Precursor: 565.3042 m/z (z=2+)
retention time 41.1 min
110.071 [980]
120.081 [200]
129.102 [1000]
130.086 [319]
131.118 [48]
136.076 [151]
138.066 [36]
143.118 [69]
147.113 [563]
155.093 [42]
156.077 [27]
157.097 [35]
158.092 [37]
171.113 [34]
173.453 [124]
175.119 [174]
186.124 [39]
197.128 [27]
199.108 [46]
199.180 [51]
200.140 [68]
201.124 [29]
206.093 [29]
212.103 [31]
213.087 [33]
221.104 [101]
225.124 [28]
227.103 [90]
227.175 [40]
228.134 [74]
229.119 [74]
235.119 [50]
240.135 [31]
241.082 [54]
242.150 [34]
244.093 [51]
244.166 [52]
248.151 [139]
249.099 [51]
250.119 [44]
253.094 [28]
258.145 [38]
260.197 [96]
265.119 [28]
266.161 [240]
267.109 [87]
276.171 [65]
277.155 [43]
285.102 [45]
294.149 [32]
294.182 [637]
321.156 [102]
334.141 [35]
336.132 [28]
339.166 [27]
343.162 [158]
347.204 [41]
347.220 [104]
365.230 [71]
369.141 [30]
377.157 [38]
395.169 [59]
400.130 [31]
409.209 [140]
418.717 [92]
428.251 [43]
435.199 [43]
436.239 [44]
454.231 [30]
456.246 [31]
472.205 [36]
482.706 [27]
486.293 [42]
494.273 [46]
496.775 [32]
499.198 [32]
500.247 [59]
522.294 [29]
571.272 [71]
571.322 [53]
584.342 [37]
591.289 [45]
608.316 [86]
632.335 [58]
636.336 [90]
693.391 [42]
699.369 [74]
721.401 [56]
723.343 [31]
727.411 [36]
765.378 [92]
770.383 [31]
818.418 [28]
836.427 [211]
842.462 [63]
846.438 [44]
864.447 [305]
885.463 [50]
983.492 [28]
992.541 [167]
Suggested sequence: HKVENIDFK, almost certain
Theoretical neutral mass: 1128.5928 Da
Precursor error: +1.0 ppm
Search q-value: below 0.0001
Source protein: Pyridine nucleotide-disulfide oxidoreductase (ndh, D5RCL2)
Position in protein: 79-87
Observed mass: 1128.594 Da
Residues whose order the peaks leave open: none
Matched peaks:
H immonium	110.071
F immonium	120.081
y1-H2O	129.102
y1-NH3	130.086
y1	147.113
int(NI-CO)	200.140
int(VE-CO)	201.124
int(NI)	228.134
int(VE)	229.119
int(EN)	244.093
b2-H2O	248.151
b2	266.161
y2-H2O	276.171
y2-NH3	277.155
y2	294.182
int(VEN)	343.162
b3-H2O	347.220
b3	365.230
y3	409.209
b7^2+	418.717
int(VENI)	456.246
int(ENID)	472.205
b4	494.273
y8^2+	496.775
y4	522.294
b5-NH3	591.289
b5	608.316
y5	636.336
b6	721.401
y6	765.378
b7-H2O	818.418
b7	836.427
y7-H2O	846.438
y7	864.447
b8	983.492
y8	992.541

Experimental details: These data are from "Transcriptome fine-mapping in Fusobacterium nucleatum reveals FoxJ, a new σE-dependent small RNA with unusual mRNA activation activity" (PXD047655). The sample analysed here came from Fusobacterium nucleatum subsp. nucleatum ATCC 23726. Gel band excision with in-gel trypsin digestion, or reduction/alkylation, acetone precipitation, Lys-C/trypsin digestion of total protein; nanoLC-MS/MS on Orbitrap Fusion ETD with EASY-nLC 1000; MaxQuant label-free quantification. The sample: strain: ATCC 23726; material: cells; genome: NZ_CP028109.1. The digestion used trypsin. Mass spectrometer: Orbitrap Fusion. Fragmentation method: HCD.